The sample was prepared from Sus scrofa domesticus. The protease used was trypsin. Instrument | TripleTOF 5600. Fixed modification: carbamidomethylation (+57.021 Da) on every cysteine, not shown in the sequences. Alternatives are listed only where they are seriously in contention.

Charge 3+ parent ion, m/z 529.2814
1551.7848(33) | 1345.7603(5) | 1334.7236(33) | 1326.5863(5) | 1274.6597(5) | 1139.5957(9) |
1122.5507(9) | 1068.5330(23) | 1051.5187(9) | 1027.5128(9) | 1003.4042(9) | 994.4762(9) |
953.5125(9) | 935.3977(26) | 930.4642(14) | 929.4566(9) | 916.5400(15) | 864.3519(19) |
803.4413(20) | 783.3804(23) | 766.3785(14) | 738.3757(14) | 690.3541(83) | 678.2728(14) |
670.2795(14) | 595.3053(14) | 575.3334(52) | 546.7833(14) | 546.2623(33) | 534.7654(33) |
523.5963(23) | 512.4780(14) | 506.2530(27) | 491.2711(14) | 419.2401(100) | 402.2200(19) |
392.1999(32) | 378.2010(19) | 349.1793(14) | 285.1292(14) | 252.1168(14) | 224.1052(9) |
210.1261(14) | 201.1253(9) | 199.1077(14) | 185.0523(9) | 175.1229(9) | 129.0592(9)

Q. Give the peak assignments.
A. 419.2401 [y3 +PFR] | 210.1261 [y3²⁺] | 575.3334 [y5 +GV] | 690.3541 [y6 +D] | 803.4413 [y7 +L] | 402.2200 [y7²⁺] | 916.5400 [y8 +L] | 1334.7236 [y11 +DRF] | 783.3804 [b6] | 392.1999 [b6²⁺] | 506.2530 [b8²⁺ +LD] | 1068.5330 [b9 +G] | 534.7654 [b9²⁺] | 994.4762 [b8-NH3] | 523.5963 [precursor-NH3³⁺]

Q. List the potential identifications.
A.
#1 NHDRFLLDGVPFR (confidence 99%)

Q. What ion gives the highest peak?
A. m/z 419.2401, ion y3, the last 3 residues (PFR), charge 1+.